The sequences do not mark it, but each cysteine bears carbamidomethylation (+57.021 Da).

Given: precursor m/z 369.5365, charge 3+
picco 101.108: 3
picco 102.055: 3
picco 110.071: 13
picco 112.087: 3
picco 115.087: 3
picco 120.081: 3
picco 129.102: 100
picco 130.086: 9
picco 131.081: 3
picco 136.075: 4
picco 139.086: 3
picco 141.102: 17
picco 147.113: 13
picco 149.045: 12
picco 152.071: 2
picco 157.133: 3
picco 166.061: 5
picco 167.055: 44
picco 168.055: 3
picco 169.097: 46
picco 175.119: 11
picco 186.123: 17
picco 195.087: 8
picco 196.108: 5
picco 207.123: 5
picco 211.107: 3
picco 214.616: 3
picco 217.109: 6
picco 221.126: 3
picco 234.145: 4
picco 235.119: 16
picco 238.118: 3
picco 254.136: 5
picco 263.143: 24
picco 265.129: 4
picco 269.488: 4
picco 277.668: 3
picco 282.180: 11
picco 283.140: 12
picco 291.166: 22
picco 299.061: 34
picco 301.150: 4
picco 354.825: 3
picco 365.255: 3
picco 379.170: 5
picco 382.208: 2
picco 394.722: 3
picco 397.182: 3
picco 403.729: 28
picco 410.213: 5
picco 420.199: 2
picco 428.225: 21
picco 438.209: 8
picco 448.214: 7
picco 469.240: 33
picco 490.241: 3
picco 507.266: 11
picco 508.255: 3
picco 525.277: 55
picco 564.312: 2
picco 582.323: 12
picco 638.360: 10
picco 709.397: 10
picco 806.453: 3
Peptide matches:
* DGKPAIPHGSK [99%]
Theoretical neutral mass: 1105.5880 Da
Error: -0.3 ppm
Matched intensity: 74%
Cleavages seen: 8 of 10
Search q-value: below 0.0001
Measured neutral mass: 1105.588 Da
Stretches of unproven order: D1-K3
Annotated peaks: immonium K at 101.108, immonium H at 110.071, y1-H2O at 129.102, y1-NH3 at 130.086, internal-PA-CO at 141.102, y1 at 147.113, internal-PA at 169.097, internal-GK at 186.123, internal-HG at 195.087, internal-PH-CO at 207.123, y4²⁺ at 214.616, y2 at 234.145, internal-PH at 235.119, y5-H2O²⁺ at 254.136, y5²⁺ at 263.143, y8³⁺ at 269.488, internal-PAI at 282.180, b3-H2O at 283.140, y3 at 291.166, b3 at 301.150, internal-PHGS at 379.170, y8-H2O²⁺ at 394.722, y8²⁺ at 403.729, y4-H2O at 410.213, y4 at 428.225, b5 at 469.240, y5-H2O at 507.266, y5-NH3 at 508.255, y5 at 525.277, b6-H2O at 564.312, b6 at 582.323, y6 at 638.360, y7 at 709.397, y8 at 806.453

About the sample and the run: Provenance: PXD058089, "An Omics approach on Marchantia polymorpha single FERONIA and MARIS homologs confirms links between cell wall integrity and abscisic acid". The specimen is from Marchantia polymorpha. Recorded for this sample: run type: fraction series; material: thallus with rhizoids; pooled conditions: Tak-1, Tak-2, Mpfer-1, Mpmri-1; extract: strong cation exchange fractionation; fraction: SCX fraction 8. The peptides come from proteins digested with trypsin. The measurements used Q Exactive Plus as the mass spectrometer and HCD for fragmentation.